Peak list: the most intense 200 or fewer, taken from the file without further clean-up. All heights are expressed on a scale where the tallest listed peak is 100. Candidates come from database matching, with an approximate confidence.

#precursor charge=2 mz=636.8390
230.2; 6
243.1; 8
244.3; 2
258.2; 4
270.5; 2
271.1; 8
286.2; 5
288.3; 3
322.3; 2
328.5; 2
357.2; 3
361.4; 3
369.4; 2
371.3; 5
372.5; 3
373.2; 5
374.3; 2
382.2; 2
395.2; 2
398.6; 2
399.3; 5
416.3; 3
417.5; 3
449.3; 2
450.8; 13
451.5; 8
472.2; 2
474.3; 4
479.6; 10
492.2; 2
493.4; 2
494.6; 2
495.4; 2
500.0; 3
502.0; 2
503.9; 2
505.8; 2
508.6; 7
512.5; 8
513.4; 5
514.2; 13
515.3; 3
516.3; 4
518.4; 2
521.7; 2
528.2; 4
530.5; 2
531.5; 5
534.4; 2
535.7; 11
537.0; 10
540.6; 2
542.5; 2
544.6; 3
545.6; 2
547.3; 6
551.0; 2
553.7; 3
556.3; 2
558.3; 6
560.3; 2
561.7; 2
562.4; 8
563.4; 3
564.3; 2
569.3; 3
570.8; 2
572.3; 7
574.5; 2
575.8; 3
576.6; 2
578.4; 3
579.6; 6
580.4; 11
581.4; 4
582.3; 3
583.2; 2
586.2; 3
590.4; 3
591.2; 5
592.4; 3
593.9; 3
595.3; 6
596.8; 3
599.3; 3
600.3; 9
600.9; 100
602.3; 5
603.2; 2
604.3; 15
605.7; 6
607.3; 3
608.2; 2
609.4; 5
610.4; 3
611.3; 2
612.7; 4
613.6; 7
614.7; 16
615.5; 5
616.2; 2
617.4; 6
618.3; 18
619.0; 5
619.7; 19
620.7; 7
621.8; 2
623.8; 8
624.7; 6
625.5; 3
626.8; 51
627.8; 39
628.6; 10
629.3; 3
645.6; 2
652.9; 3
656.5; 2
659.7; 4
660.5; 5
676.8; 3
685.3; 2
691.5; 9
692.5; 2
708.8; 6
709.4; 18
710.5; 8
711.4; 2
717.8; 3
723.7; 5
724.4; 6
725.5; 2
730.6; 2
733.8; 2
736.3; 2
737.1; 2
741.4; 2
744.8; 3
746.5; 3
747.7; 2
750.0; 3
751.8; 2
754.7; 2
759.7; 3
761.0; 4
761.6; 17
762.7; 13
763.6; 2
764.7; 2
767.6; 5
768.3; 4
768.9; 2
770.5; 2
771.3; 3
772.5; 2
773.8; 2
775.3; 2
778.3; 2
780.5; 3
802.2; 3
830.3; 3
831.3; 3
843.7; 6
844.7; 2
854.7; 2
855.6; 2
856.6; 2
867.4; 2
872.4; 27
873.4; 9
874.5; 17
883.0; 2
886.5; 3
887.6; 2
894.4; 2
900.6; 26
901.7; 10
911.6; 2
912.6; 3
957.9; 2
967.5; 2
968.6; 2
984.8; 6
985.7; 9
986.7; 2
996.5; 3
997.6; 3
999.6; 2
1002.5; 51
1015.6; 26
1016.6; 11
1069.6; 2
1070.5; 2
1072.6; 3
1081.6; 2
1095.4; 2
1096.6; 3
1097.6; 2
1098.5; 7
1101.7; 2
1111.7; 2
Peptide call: [Carbamidomethyl]-NVQLTENEIR
Estimated confidence: more likely than not
Precursor neutral mass: 1271.663 Da
Explained peaks: y8 at 1002.5, y6 at 761.6, y7 at 874.5, y4-17 at 514.2, b8 at 985.7, b4 at 512.5, b9 at 1098.5, y4-17 13C at 515.3, y2 at 288.3, b8 13C at 986.7

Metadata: In terms of species, the sample is from Mus musculus. Experimental condition: run type: fraction series; material: bone marrow-derived macrophage conditioned medium; medium: serum-free medium; time: 24 hours culture; extract: SDS-PAGE gel slices, in-gel trypsin digest. The peptides come from proteins digested with trypsin. Measurements were performed with LTQ Orbitrap as the instrument. MS2 resolution: low (0.5 m/z tolerance).